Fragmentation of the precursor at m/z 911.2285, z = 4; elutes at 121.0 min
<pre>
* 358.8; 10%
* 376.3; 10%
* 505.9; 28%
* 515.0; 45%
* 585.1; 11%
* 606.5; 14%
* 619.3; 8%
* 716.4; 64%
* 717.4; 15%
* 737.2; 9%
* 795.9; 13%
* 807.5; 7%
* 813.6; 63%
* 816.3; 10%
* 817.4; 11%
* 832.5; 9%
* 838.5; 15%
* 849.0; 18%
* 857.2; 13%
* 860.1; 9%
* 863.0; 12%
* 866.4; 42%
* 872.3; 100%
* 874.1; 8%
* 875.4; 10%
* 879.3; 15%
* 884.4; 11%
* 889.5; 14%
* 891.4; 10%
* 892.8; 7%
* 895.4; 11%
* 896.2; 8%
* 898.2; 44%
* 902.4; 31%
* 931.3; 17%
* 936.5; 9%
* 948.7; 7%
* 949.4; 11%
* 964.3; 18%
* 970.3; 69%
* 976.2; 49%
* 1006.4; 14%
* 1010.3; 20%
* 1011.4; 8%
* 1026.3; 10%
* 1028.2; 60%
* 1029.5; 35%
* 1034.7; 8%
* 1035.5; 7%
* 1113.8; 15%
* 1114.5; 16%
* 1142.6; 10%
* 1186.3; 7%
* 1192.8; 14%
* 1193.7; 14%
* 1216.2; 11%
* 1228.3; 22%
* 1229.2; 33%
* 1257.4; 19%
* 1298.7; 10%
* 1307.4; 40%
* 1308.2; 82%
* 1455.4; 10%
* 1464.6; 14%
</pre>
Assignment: [TMT6plex]-IYISNTFSPSK[TMT6plex]AEGDSAGTAGTPGGTPAGDK[TMT6plex] (very strong)
Modified residues: a TMT 6/10/11-plex tag on the N-terminus, a TMT 6/10/11-plex tag on K11 and a TMT 6/10/11-plex tag on K31 | Precursor error: +0.5 ppm | Bonds covered: 14 of 30 | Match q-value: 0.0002 | From protein: SWI/SNF-related matrix-associated actin-dependent regulator of chromatin subfamily D member 2 (SMARCD2, Q92925)
Fragment annotation: y5 (716.4), y6 (817.4), y7 (874.1), y8 (931.3), y9 (1028.2), y12 (1257.4), b2 (505.9), b11(2+) (849.0), b12(2+) (884.4), b13(2+) (948.7), b15(2+) (1034.7), b17(2+) (1113.8), b18(2+) (1142.6), b19(2+) (1192.8), b20(2+) (1228.3), b22(2+) (1307.4), y7-NH3 (857.2), y9-H2O (1010.3), y20-H2O(2+) (964.3), b22-H2O(2+) (1298.7), y5 isotope (717.4), y9-H2O isotope (1011.4)

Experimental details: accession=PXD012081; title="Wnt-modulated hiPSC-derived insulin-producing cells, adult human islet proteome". The sample analysed here came from Homo sapiens. Sample conditions: run type: fraction series; material: hiPSC-derived pancreatic endocrine cells and adult pancreatic islets (mixed in TMT pool); extract: basic pH reversed-phase peptide fraction. Digestion of the proteins employed trypsin. Instrument used: Orbitrap Fusion. Fragmentation used: CID. The fragment scans are low resolution (about ±0.5 m/z).